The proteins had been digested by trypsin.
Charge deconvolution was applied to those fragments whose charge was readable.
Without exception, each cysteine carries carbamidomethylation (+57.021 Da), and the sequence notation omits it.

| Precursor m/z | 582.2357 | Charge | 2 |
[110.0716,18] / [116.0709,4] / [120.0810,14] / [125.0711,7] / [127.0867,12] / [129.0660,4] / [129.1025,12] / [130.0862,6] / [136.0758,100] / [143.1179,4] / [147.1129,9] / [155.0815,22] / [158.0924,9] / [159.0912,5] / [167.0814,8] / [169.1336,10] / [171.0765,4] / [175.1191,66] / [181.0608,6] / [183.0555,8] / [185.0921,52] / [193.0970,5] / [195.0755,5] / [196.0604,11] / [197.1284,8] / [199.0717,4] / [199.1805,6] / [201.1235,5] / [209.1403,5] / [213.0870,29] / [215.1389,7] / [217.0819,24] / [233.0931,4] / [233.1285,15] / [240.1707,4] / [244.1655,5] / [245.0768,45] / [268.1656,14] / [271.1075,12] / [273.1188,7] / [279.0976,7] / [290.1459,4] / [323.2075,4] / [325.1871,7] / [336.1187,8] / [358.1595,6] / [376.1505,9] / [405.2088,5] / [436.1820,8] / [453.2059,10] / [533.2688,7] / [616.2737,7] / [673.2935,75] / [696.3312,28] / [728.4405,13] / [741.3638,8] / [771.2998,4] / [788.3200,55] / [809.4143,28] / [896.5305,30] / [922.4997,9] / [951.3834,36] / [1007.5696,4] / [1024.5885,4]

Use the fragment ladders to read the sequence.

With m/z 582.2357 and charge 2+, the precursor has a neutral mass of 1162.457 Da.

y ladder, read from the C-terminal end, beginning with water plus a proton (19.018):
y1 175.1191: +156.1013 = R
y2 290.1459: +115.0268 = D
y3 453.2059: +163.0600 = Y
y4 616.2737: +163.0678 = Y
y5 673.2935: +57.0198 = G
y6 788.3200: +115.0265 = D
y7 951.3834: +163.0634 = Y
From the last y ion to the whole peptide (MH+): 212.08 = a gap that fits D + P (order open)

b ladder (N-terminus first), start = proton (1.007):
b2 213.0870: +212.0797 = a gap that fits D + P (order open)
b3 376.1505: +163.0635 = Y

Partial sequence: [212.0797]YDGYYDR.

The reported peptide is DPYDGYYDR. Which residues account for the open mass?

212.0797 = DP (calculated 212.080)
Its calculated mass is 1162.457 Da, and the precursor gives 1162.457.

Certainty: 0.99
Fragment matches: 136.0758: imm Y; 158.0924: y1-NH3; 175.1191: y1; 185.0921: a2; 195.0755: b2-H2O; 213.0870: b2; 273.1188: y2-NH3; 279.0976: int. YD; 290.1459: y2; 336.1187: int. YDG; 376.1505: b3; 436.1820: y3-NH3; 453.2059: y3; 616.2737: y4; 673.2935: y5; 771.2998: y6-NH3; 788.3200: y6; 951.3834: y7